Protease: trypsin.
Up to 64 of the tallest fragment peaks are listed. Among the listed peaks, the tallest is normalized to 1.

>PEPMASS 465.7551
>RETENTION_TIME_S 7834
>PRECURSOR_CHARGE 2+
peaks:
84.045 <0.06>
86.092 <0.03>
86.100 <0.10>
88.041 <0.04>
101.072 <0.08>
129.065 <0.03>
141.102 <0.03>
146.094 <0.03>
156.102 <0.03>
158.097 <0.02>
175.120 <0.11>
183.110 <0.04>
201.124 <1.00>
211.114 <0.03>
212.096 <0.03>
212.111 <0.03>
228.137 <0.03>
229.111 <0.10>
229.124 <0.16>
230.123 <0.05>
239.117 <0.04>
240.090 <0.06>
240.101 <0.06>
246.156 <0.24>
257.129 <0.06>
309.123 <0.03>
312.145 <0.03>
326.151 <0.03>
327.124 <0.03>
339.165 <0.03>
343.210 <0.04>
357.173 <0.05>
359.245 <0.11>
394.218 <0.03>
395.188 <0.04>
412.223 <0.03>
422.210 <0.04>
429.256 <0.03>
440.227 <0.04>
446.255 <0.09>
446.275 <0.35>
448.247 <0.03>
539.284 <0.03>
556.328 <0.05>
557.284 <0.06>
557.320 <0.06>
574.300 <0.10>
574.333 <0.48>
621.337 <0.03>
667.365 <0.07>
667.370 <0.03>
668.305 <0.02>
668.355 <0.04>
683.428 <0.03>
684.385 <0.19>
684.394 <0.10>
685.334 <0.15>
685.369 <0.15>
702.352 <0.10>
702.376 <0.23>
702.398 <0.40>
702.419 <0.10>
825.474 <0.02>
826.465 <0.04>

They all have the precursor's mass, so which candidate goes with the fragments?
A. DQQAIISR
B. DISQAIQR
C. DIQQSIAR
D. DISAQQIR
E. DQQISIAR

Final answer: C, DIQQSIAR. Count the b and y ions that match: 1 for A, 3 for B, 9 for C, 3 for D and 5 for E.

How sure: 0.99
Annotated peaks: a2 201.124 | y5 574.333 | y6 702.398 | y4 446.275 | y2 246.156 | y6-H2O 684.385 | b2 229.124 | b6 685.369 | y3 359.245 | y1 175.120 | imm. L/I 86.100 | imm. Q 101.072 | b6-H2O 667.365 | y5-NH3 557.320 | QQ internal 257.129 | imm. Q-NH3 84.045 | b2 isotope 230.123 | b3 357.173 | y5-H2O 556.328 | a1 88.041 | y4-NH3 429.256 | b3-H2O 339.165 | b2-H2O 211.114 | y1-NH3 158.097 | b6-NH3 668.305